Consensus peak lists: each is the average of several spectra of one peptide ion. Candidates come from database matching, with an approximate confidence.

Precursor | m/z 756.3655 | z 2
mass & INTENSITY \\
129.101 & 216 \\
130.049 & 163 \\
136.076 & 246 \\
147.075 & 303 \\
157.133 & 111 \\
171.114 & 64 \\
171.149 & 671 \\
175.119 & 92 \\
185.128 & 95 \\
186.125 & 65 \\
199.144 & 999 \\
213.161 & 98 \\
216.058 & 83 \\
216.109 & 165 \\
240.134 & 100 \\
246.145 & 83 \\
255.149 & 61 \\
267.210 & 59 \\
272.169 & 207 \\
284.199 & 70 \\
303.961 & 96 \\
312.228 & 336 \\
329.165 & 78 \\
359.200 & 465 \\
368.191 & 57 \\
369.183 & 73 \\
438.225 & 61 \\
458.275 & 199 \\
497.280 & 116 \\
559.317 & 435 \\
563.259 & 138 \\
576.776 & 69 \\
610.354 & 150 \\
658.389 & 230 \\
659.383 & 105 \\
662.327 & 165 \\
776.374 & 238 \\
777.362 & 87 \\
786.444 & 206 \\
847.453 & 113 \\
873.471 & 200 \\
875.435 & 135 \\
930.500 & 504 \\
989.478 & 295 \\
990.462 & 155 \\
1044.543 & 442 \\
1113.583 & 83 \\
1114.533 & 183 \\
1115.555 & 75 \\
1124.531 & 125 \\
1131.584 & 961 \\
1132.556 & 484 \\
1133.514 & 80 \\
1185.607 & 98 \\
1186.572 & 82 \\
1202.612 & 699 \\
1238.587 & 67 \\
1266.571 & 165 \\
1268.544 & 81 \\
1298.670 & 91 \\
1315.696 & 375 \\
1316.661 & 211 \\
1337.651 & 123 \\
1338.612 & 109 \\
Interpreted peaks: 147.075: y1; 246.145: y2; 329.165: b3; 563.259: b5; 662.327: b6; 776.374: b7; 875.435: b8; 438.225: b8++; 989.478: b9; 576.776: b10++; 1266.571: b11; 130.049: y1-NH3; 1338.612: y12-NH3; 847.453: a8; 1238.587: a11; 136.076: Y immonium
Sequence: RGDYAVNVNYNVQ
ID confidence: 99%
PTMs: none
Cleavages seen: 9 of 12
Species: Escherichia coli
Stretches of unproven order: R1-D3, Y4-A5

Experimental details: Sample: Escherichia coli. Peptide fragmentation: HCD.